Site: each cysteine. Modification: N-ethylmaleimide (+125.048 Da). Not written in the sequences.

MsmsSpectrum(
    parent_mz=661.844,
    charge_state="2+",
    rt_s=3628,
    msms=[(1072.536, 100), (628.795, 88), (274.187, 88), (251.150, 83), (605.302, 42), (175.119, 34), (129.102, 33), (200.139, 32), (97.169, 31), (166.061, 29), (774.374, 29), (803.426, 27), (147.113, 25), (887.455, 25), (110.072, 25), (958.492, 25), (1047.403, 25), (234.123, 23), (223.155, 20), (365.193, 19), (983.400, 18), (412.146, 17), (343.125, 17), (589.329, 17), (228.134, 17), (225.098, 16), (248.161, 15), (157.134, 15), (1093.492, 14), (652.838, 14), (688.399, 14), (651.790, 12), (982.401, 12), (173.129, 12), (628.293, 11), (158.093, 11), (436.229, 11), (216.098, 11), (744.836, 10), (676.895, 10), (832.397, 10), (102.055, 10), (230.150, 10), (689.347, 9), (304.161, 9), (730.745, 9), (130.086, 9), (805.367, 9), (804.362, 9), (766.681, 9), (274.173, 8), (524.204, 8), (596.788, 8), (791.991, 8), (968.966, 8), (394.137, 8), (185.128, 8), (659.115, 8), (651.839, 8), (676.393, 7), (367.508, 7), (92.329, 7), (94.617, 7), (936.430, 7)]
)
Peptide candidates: {"IHNALNGVAEER": 0.99}
PTMs: none
Elemental formula: C55H91N19O19
Cleavages seen: 7 of 11
Precursor neutral mass: 1321.673 Da
Order taken from the database: N6-E10
Marked peaks: 1072.536 is y10; 251.150 is b2; 605.302 is y11^2+; 175.119 is y1; 774.374 is y7; 887.455 is y8; 110.072 is imm(H); 958.492 is y9; 223.155 is a2; 365.193 is b3; 228.134 is int. GVA; 652.838 is precursor-H2O^2+; 158.093 is y1-NH3; 436.229 is b4; 102.055 is imm(E); 304.161 is y2; 596.788 is y11-NH3^2+

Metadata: Taxonomy: Drosophila melanogaster. The sample: strain: S2R+; material: cells; genotype: control knockdown (lacZ dsRNA). Digestion enzyme: trypsin. Instrument used: Q Exactive Plus. Fragmentation used: HCD.